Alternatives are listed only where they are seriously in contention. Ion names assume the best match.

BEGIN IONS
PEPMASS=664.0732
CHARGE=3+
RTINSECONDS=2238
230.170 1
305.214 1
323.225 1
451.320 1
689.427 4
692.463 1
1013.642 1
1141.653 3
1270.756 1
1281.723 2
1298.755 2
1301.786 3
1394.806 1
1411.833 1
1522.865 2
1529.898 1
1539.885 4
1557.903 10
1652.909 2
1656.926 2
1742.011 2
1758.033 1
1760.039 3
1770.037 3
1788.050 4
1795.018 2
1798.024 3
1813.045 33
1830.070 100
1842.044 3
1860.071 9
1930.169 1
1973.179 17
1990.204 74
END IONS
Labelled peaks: {"1990.20": "precursor", "1539.89": "b10", "689.43": "b3", "1301.79": "y8", "1298.76": "b8", "1281.72": "b8-NH3", "1522.87": "b10-NH3", "451.32": "y1", "305.21": "cleaved tag", "1529.90": "y10", "1270.76": "a8", "1411.83": "b9", "692.46": "y3", "1394.81": "b9-NH3"}
Rank 1: [+304.2071]-RVEPLRNELQK[+304.2071] [90%]
Modified residues: a TMTpro tag on the N-terminus and a TMTpro tag on K11
Theoretical neutral mass: 1989.1980 Da
Precursor error: -0.1 ppm
Precursor neutral mass: 1989.198 Da
Order not shown by the fragments: V2-E3, P4-E8

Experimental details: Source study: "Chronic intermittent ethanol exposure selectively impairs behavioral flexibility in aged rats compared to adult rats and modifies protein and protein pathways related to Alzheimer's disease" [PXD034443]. Organism: Rattus norvegicus. Recorded for this sample: material: hippocampus; time: aged (70 weeks old at start); tmt mix: ethanol gavage and water gavage rats; fraction: 6. The enzyme used for digestion was trypsin. Source instrument: Q Exactive HF.